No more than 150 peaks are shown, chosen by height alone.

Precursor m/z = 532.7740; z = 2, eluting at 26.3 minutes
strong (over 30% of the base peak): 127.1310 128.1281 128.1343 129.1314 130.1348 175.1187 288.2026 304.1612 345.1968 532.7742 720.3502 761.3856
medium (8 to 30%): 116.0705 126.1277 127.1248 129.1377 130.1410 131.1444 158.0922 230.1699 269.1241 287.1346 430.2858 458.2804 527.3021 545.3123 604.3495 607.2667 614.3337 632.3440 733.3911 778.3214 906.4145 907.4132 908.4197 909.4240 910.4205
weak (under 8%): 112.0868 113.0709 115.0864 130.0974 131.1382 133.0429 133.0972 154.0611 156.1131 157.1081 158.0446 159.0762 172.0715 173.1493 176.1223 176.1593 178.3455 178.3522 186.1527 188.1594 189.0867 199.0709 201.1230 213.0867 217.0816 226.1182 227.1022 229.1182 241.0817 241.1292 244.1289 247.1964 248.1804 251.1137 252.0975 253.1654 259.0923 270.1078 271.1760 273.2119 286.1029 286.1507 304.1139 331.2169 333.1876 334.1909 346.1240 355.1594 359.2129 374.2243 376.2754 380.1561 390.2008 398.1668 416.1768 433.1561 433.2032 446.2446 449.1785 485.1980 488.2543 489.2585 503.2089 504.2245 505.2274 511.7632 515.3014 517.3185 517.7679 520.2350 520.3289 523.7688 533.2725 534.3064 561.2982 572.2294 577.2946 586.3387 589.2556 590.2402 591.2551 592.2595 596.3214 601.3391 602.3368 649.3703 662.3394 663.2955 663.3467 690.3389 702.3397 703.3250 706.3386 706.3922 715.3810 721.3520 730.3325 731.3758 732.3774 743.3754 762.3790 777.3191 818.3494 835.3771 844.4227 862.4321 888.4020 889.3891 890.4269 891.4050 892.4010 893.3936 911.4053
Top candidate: [TMT6plex]-DLSSEER - secure, 99%
Mods: a TMT 6/10/11-plex tag on the N-terminus; Molecular formula: C40[13C]4H74N11[15N]O18; Monoisotopic mass: 1063.5349 Da; Error: -1.3 ppm; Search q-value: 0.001; Neutral mass: 1063.533 Da; Order taken from the database: none
Fragment ions: 532.7742 = parent(2+) | 175.1187 = y1 | 304.1612 = y2 | 128.1281 = tag reporter | 720.3502 = y6 | 128.1343 = tag reporter | 127.1310 = tag reporter | 345.1968 = b1 | 130.1348 = tag reporter | 761.3856 = b5 | 129.1314 = tag reporter | 130.1410 = tag reporter | 632.3440 = b4 | 545.3123 = b3 | 126.1277 = tag reporter | 230.1699 = whole tag | 129.1377 = tag reporter | 733.3911 = a5 | 158.0922 = y1-NH3 | 127.1248 = tag reporter | 131.1444 = tag reporter | 458.2804 = b2 | 614.3337 = b4-H2O | 604.3495 = a4 | 287.1346 = y2-NH3 | 607.2667 = y5 | 430.2858 = a2 | 527.3021 = b3-H2O | 890.4269 = b6 | 743.3754 = b5-H2O | 112.0868 = immonium R-NH3 | 131.1382 = tag reporter | 523.7688 = parent-H2O(2+) | 862.4321 = a6 | 286.1507 = y2-H2O | 517.3185 = a3 | 217.0816 = internal SE | 702.3397 = y6-H2O | 520.2350 = y4 | 533.2725 = parent(2+) 13C | 721.3520 = y6 13C | 241.0817 = internal EE-H2O | 503.2089 = y4-NH3 | 157.1081 = y1-H2O | 201.1230 = internal LS | 433.2032 = y3 | 590.2402 = y5-NH3 | 346.1240 = internal SEE | 259.0923 = internal EE | 304.1139 = internal SSE | 199.0709 = internal SE-H2O | 286.1029 = internal SSE-H2O | 433.1561 = internal SSEE | 703.3250 = y6-NH3 | 589.2556 = y5-H2O | 176.1223 = y1 13C | 189.0867 = internal SE-CO | 416.1768 = y3-NH3
Looks chimeric with: [TMT6plex]-C[Carbamidomethyl]DSADLR, 2+, precursor 533.26. Ions: 288.2026 = y2 | 505.2274 = b2 | 561.2982 = y5 | 592.2595 = b3 | 663.2955 = b4 | 778.3214 = b5 | 891.4050 = b6

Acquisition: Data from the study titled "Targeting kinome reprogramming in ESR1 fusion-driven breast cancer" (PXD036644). Organisms in this study: Homo sapiens and Mus musculus. Recorded for this sample: material: patient-derived xenograft tumor; clinical group: ER-positive breast cancer; fraction: 05. The enzyme used for digestion was trypsin. Instrument used: LTQ Orbitrap. Fragmentation used: HCD.